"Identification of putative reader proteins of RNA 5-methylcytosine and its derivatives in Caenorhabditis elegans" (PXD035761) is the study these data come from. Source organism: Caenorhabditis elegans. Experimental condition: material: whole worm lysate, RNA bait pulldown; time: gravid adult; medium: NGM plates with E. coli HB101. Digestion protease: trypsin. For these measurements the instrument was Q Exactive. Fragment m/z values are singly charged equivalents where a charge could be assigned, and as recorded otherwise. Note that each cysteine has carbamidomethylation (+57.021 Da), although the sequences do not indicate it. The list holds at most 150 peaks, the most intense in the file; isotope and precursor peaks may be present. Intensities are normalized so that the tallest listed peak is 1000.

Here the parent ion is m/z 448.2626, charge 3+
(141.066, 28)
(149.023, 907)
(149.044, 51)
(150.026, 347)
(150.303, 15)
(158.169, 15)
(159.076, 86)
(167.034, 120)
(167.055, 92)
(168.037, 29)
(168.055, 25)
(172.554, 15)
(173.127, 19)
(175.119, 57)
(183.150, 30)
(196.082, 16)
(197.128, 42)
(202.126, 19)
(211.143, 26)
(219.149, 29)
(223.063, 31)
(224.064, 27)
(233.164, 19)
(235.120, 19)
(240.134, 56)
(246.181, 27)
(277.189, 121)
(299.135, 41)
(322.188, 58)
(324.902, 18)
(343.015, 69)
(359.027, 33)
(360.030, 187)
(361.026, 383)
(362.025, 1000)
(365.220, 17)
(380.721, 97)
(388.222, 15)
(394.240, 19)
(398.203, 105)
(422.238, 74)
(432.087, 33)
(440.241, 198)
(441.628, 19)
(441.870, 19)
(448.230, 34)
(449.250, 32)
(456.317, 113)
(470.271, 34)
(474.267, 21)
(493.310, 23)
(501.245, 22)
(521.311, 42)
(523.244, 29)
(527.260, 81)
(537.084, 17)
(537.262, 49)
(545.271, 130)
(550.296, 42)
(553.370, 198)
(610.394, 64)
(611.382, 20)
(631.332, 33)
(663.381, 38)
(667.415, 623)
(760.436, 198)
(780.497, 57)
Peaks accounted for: 246.18 (y2 +VK), 456.32 (y4 +PL), 553.37 (y5 +P), 277.19 (y5^2+), 610.39 (y6 +G), 667.42 (y7 +G), 780.50 (y8 +L), 159.08 (b2 +GT), 141.07 (b2-H2O), 299.14 (b4-H2O), 398.20 (b5-H2O), 545.27 (b6-H2O), 365.22 (internal GPPL)
Interpretation: GTGTVFLGGPPLVK (0.99)
Modifications: none; Elemental formula: C63H103N15O17; Theoretical neutral mass: 1341.7656 Da; Error: +0.2 ppm; Intensity explained: 25%; Cleavages seen: 7 of 13; Organism: Caenorhabditis elegans; Observed mass: 1341.766 Da; Order taken from the database: G1-T2, G3-F6, P11-L12, V13-K14